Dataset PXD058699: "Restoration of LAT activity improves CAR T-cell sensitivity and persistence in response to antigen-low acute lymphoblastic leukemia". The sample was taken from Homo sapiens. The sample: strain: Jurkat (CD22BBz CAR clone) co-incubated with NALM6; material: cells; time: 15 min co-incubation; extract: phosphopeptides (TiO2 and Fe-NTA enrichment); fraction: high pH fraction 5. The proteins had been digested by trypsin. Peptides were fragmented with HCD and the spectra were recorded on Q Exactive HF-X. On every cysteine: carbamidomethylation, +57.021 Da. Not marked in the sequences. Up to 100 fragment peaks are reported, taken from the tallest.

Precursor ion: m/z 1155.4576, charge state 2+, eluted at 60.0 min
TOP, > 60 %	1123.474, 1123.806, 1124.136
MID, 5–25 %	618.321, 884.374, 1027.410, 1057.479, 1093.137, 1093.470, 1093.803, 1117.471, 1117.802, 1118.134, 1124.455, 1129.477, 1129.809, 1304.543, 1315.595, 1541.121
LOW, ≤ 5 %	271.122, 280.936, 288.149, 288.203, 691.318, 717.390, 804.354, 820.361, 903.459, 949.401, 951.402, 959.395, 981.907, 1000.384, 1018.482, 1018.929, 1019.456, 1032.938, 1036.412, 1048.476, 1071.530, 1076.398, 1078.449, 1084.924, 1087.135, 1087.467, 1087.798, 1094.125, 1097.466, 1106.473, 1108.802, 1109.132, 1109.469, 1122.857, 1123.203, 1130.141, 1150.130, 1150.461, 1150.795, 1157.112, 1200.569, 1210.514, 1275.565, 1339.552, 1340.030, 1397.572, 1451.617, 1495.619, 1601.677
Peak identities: {"y(6)": 618.321, "y(7)": 717.390, "y(9)": 903.459, "y(10)": 1018.482, "y(18)-H3PO4²⁺": 1000.384, "precursor-H3PO4²⁺": 1106.473}
Assignment: VLS(+79.97)DS(+79.97)EDEEKDADVPGTSTR
Confidence: strong, 90%
Monoisotopic mass: 2308.8985 Da; Explained intensity: 4%; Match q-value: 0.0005; Source protein: PH-interacting protein (PHIP, Q8WWQ0); Protein positions: 1279-1298; Species: Homo sapiens; Residues whose order the peaks leave open: V1-K10, A12-D13, P15-R20